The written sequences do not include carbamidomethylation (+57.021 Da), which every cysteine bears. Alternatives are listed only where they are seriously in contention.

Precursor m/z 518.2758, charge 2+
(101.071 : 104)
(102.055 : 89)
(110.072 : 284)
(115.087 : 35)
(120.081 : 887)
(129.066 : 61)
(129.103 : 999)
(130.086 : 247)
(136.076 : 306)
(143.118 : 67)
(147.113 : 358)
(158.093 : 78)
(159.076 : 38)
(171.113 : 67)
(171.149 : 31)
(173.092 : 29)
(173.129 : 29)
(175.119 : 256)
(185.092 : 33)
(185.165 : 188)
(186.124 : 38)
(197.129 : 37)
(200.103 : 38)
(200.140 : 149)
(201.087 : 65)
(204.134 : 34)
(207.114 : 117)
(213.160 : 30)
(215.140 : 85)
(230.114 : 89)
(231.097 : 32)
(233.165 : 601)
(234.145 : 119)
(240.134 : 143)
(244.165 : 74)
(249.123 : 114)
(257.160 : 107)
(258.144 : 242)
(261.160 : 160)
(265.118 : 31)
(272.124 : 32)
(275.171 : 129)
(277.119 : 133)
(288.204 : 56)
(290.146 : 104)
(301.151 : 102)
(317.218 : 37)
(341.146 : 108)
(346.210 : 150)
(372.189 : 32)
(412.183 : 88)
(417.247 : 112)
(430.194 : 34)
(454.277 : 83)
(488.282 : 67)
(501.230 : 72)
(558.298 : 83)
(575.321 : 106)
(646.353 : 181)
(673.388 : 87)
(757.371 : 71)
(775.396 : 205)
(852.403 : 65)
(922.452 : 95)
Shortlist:
1. IFEASAAAQK (very strong, 99%)
Molecular formula: C46H74N12O15
Calculated monoisotopic mass: 1034.5397 Da
Precursor error: -2.5 ppm
Intensity explained: 64%
From protein: Heterochromatin protein 1 (hpo, Q1K612)
Protein's organism: Neurospora crassa
Order taken from the database: none
Labelled peaks:
(101.071 : 104) [imm Q]
(102.055 : 89) [imm E]
(110.072 : 284) [none]
(115.087 : 35) [none]
(120.081 : 887) [imm F]
(129.066 : 61) [none]
(129.103 : 999) [y1-H2O]
(130.086 : 247) [y1-NH3]
(136.076 : 306) [none]
(143.118 : 67) [none]
(147.113 : 358) [y1]
(158.093 : 78) [none]
(159.076 : 38) [int(AS)]
(171.113 : 67) [none]
(171.149 : 31) [none]
(173.092 : 29) [int(EA-CO)]
(173.129 : 29) [none]
(175.119 : 256) [none]
(185.092 : 33) [none]
(185.165 : 188) [none]
(186.124 : 38) [none]
(197.129 : 37) [none]
(200.103 : 38) [int(AQ)]
(200.140 : 149) [none]
(201.087 : 65) [int(EA)]
(204.134 : 34) [none]
(207.114 : 117) [none]
(213.160 : 30) [none]
(215.140 : 85) [none]
(230.114 : 89) [int(ASA)]
(231.097 : 32) [none]
(233.165 : 601) [a2]
(234.145 : 119) [none]
(240.134 : 143) [none]
(244.165 : 74) [none]
(249.123 : 114) [int(FE-CO)]
(257.160 : 107) [y2-H2O]
(258.144 : 242) [y2-NH3]
(261.160 : 160) [b2]
(265.118 : 31) [none]
(272.124 : 32) [none]
(275.171 : 129) [y2]
(277.119 : 133) [int(FE)]
(288.204 : 56) [none]
(290.146 : 104) [none]
(301.151 : 102) [int(ASAA)]
(317.218 : 37) [none]
(341.146 : 108) [none]
(346.210 : 150) [y3]
(372.189 : 32) [b3-H2O]
(412.183 : 88) [none]
(417.247 : 112) [y4]
(430.194 : 34) [none]
(454.277 : 83) [none]
(488.282 : 67) [y5]
(501.230 : 72) [none]
(558.298 : 83) [y6-NH3]
(575.321 : 106) [y6]
(646.353 : 181) [y7]
(673.388 : 87) [none]
(757.371 : 71) [none]
(775.396 : 205) [y8]
(852.403 : 65) [none]
(922.452 : 95) [y9]

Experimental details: organism=Neurospora crassa. The sample: strain: FGSC 2489; genotype: wild type; medium: Vogel's salts, pre-grown on 2% sucrose; treatment: D-galacturonic acid + L-rhamnose; dose: 1 mM each; time: 2 minute. Peptides were generated by digestion with trypsin. Measured on Q Exactive.